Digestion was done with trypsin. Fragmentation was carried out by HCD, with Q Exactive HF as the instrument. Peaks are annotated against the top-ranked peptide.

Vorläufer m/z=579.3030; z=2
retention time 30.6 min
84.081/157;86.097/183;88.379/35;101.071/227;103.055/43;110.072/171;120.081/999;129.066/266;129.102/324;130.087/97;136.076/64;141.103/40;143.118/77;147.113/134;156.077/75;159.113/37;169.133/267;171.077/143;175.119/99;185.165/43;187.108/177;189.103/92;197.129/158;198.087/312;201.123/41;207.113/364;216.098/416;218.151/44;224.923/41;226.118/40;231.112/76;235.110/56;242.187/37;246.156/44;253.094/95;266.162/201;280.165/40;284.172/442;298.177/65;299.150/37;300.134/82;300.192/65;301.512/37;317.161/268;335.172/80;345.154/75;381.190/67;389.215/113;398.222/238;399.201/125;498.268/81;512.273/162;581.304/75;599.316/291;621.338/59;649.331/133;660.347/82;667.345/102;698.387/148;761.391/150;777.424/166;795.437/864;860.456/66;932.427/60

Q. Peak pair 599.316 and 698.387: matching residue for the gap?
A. Observed difference: 99.071. Matching residue: valine (V). Residue mass: 99.068.

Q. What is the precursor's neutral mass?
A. A neutral mass of 1156.591 Da follows from (m/z − 1.00728) × 2.

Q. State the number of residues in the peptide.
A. Its length is 11 residues.

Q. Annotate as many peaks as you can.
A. 147.113 y_1; 284.172 y_2; 399.201 y_3; 498.268 y_4; 599.316 y_5; 698.387 y_6; 795.437 y_7; 398.222 y_7²⁺; 129.066 b_2; 216.098 b_3; 129.102 y_1-H2O; 130.087 y_1-NH3; 266.162 y_2-H2O; 381.190 y_3-H2O; 581.304 y_5-H2O; 777.424 y_7-H2O; 389.215 y_7-H2O²⁺; 198.087 b_3-H2O; 345.154 b_4-H2O; 101.071 a_2; 169.133 internal PV-CO; 197.129 internal PV; 201.123 internal VT; 207.113 internal SF-CO; 235.110 internal SF; 253.094 internal DH; 280.165 internal PVT-H2O; 298.177 internal PVT; 300.192 internal VTV; 512.273 internal PVTVD; 649.331 internal PVTVDH; 84.081 imm K-NH3; 110.072 imm H; 120.081 imm F

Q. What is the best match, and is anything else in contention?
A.
1. GASFPVTVDHK (confidence 0.99)

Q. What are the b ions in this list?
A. b2 and b3.

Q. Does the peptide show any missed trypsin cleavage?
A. No.

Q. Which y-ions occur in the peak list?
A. y1, y2, y3, y4, y5, y6 and y7.

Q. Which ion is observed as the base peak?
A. The signal at m/z 120.081 is annotated imm F: the immonium ion of phenylalanine.